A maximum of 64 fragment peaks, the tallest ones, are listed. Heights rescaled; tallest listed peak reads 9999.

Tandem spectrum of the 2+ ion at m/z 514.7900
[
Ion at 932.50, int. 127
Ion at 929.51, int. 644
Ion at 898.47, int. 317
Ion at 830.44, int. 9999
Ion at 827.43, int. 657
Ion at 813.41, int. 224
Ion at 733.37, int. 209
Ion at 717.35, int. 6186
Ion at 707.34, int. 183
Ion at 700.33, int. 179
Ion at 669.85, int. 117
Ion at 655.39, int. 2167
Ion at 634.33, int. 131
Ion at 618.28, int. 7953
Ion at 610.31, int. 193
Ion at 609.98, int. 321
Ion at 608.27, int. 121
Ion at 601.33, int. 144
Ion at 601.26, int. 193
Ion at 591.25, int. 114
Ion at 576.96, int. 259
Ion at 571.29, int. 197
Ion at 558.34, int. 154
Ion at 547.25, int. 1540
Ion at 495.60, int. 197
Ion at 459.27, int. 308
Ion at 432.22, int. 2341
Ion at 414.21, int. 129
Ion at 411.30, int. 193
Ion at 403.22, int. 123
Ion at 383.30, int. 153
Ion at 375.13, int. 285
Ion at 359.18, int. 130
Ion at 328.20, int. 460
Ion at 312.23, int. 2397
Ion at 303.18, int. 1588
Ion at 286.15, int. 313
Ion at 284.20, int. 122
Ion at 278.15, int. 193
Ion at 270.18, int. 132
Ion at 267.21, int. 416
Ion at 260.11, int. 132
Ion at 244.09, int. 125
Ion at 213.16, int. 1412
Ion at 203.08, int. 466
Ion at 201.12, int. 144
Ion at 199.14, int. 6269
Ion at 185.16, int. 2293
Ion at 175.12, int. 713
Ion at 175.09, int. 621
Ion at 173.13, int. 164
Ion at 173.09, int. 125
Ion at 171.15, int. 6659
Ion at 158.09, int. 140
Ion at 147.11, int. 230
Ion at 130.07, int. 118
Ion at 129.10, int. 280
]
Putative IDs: {"VVLVADEQR": 0.99}
PTMs: none
Chemical formula: C44H77N13O15
Theoretical neutral mass: 1027.5662 Da
Cleavages seen: 8 of 8
From protein: Kelch-like protein 36 (KLHL36, Q8N4N3)
Residues: 48-56
Precursor neutral mass: 1027.565 Da
Fragment ions:
y1-NH3	158.09
a2	171.15
y1	175.12
int VL-CO	185.16
b2	199.14
int VL	213.16
int LVA	284.20
y2-NH3	286.15
y2	303.18
b3	312.23
y6++	359.18
a4	383.30
b4	411.30
y3-H2O	414.21
y3	432.22
y4	547.25
y5-NH3	601.26
y5	618.28
y6-NH3	700.33
y6	717.35
y7-NH3	813.41
y7	830.44
y8	929.51

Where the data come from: The sample originates from Homo sapiens. Ions fragmented via HCD.